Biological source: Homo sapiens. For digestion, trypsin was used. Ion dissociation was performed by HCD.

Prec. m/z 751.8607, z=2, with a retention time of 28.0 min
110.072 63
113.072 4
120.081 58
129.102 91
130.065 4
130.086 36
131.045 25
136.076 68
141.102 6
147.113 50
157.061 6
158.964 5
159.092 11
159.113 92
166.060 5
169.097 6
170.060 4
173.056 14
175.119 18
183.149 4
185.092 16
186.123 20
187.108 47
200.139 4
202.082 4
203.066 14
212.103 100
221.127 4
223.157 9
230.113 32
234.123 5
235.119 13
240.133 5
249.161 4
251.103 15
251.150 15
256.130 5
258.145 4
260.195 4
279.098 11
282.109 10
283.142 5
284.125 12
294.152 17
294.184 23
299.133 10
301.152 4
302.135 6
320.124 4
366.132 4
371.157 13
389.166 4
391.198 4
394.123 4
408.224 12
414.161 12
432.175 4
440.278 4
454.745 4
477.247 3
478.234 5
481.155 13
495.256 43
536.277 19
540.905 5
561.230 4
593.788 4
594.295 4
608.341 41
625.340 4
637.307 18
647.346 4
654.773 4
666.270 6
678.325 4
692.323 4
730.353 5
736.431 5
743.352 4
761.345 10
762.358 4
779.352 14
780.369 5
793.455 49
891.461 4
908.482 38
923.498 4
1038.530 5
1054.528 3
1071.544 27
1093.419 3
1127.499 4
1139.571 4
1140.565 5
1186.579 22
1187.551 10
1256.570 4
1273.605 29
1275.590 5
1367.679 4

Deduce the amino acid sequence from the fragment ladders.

With a charge of 2+, the precursor at m/z 751.8607 amounts to 1501.707 Da as a neutral molecule.

y series, read from the C-terminus, beginning at water plus a proton (19.018):
y1 147.113: +128.095 = K
y2 294.184: +147.071 = F
y3 408.224: +114.040 = N
y4 495.256: +87.032 = S
y5 608.341: +113.085 = L/I
y6 736.431: +128.090 = K
y7 793.455: +57.024 = G
y8 908.482: +115.027 = D
y9 1071.544: +163.062 = Y
y10 1186.579: +115.035 = D
y11 1273.605: +87.026 = S
Subtract the last y ion from the whole peptide (MH+): 229.11 = a gap (could be Q + T, in either order)

The b-ion series, read from the N-terminus, with a start of 1.007 (one proton):
b1 131.045: +130.038 = S with the terminal +43.01
b2 230.113: +99.068 = V
b4 432.175: +202.062 = a gap (could be A + M, or D + S, in either order)

The matching sequence is (carb)-SVSDYDGKLSNFK, which has a calculated mass of 1501.705 Da. Telling L from I takes more than these masses.

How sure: confident, 99%
Peak assignments: [(212.103, "b2-H2O"), (159.113, "int VS-CO"), (129.102, "y1-H2O"), (136.076, "immonium Y"), (120.081, "immonium F"), (147.113, "y1"), (793.455, "y7"), (187.108, "int VS"), (495.256, "y4"), (608.341, "y5"), (908.482, "y8"), (130.086, "y1-NH3"), (230.113, "b2"), (1273.605, "y11"), (1071.544, "y9"), (131.045, "b1"), (294.184, "y2"), (1186.579, "y10"), (186.123, "int GK"), (536.277, "y9(2+)"), (637.307, "y11(2+)"), (251.103, "int DY-CO"), (203.066, "int SD"), (173.056, "int DG"), (481.155, "int SDYD"), (414.161, "b4-H2O"), (408.224, "y3"), (284.125, "int VSD-H2O"), (279.098, "int DY"), (299.133, "b3-H2O"), (169.097, "int VS-H2O"), (302.135, "int VSD"), (736.431, "y6"), (478.234, "y4-NH3"), (454.745, "y8(2+)"), (394.123, "int DYD"), (743.352, "prec-NH3(2+)"), (391.198, "y3-NH3"), (301.152, "int DGK"), (891.461, "y8-NH3"), (202.082, "int SN"), (678.325, "y12-NH3(2+)"), (594.295, "y10(2+) isotope"), (593.788, "y10(2+)"), (366.132, "int SDY"), (432.175, "b4"), (1256.570, "y11-NH3"), (477.247, "y4-H2O"), (1054.528, "y9-NH3")]